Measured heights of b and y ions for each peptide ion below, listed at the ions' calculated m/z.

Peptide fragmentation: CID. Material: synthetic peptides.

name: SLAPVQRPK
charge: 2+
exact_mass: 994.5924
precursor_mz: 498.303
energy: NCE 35
masses: [201.123,244.166,272.160,314.200,362.727,398.245,400.267,454.787,468.282,528.325,596.340,627.394,724.446,752.441,795.484]
heights: [21,3,10,2,100,84,7,2,1,20,4,9,68,4,15]
label: ["b2","y2","b3","y5^2","y6^2","y7^2","y3","y8^2","b5","y4","b6","y5","y6","b7","y7"]

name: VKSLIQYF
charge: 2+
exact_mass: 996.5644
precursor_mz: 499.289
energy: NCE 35
masses: [166.086,228.171,315.203,329.150,335.218,416.750,428.287,449.755,457.208,541.371,570.292,669.429,683.376,770.408,832.493,898.503]
heights: [43,18,3,75,1,23,24,2,66,82,25,73,3,36,100,3]
label: ["y1","b2","b3","y2","b6^2","b7^2","b4","y7^2","y3","b5","y4","b6","y5","y6","b7","y7"]

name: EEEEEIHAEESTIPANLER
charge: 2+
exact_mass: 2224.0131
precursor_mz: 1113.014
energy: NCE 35
masses: [388.135,417.246,531.289,602.326,646.220,699.378,733.865,759.304,790.407,812.462,854.929,896.363,904.895,913.510,919.450,967.400,983.971,1000.542,1048.493,1096.443,1129.585,1225.485,1258.627,1312.518,1329.664,1413.565,1466.723,1526.649,1579.807,1708.850,1808.782]
heights: [2,2,2,2,3,100,8,3,3,11,3,13,1,7,3,14,5,19,8,9,14,10,25,5,39,3,37,28,7,1,1]
label: ["b3","y3","y4","y5","b5","y6","y13^2","b6","y14^2","y7","y15^2","b7","b16^2","y8","y16^2","b8","y17^2","y9","y18^2","b9","y10","b10","y11","b11","y12","b12","y13","b13","y14","y15","b16"]

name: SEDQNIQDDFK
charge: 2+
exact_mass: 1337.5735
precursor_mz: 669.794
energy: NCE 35
masses: [217.082,294.181,332.109,409.208,460.167,504.243,524.235,561.757,574.210,626.278,652.294,687.294,765.378,815.353,879.421,930.380,1007.479,1045.407,1122.506,1192.475]
heights: [9,17,7,14,10,3,45,34,11,3,100,24,27,12,36,9,11,15,35,7]
label: ["b2","y2","b3","y3","b4","y8^2","y4","y9^2","b5","y10^2","y5","b6","y6","b7","y7","b8","y8","b9","y9","b10"]

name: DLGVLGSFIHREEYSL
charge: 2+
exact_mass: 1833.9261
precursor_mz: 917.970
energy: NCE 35
masses: [286.140,382.197,385.208,498.292,511.240,520.282,555.314,597.301,598.333,640.282,642.346,662.854,669.328,725.870,727.375,775.404,789.414,796.384,803.915,808.907,852.423,860.457,902.498,933.442,1039.557,1046.526,1193.595,1195.658,1280.627,1324.701,1337.648,1450.733,1453.743,1606.822]
heights: [9,2,12,6,2,1,4,2,3,4,4,12,16,17,57,8,8,53,21,100,41,65,7,58,29,32,21,16,20,8,60,30,6,2]
label: ["b3","y3","b4","b5","y4","b10^2","b6","y9^2","b11^2","y5","b7","b12^2","y11^2","y12^2","b13^2","y13^2","b8","y6","y14^2","b14^2","b15^2","y15^2","b9","y7","b10","y8","y9","b11","y10","b12","y11","y12","b13","y14"]

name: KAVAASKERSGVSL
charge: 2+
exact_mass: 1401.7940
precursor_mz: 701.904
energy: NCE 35
masses: [299.208,318.202,328.708,370.245,438.251,441.282,462.256,471.280,481.767,514.796,517.285,528.314,543.307,552.804,592.841,602.338,618.357,636.357,637.857,656.409,747.400,785.452,875.495,941.553,962.527,1033.564,1104.601,1184.675,1203.669,1274.706]
heights: [6,2,6,15,5,17,5,15,2,9,9,11,14,8,100,92,35,69,86,28,45,6,31,11,72,60,43,3,17,6]
label: ["b3","y3","b7^2","b4","y8^2","b5","y5","b9^2","y9^2","b10^2","y10^2","b6","b11^2","y11^2","b12^2","y12^2","y6","b13^2","y13^2","b7","y7","b8","y8","b9","y9","y10","y11","b12","y12","y13"]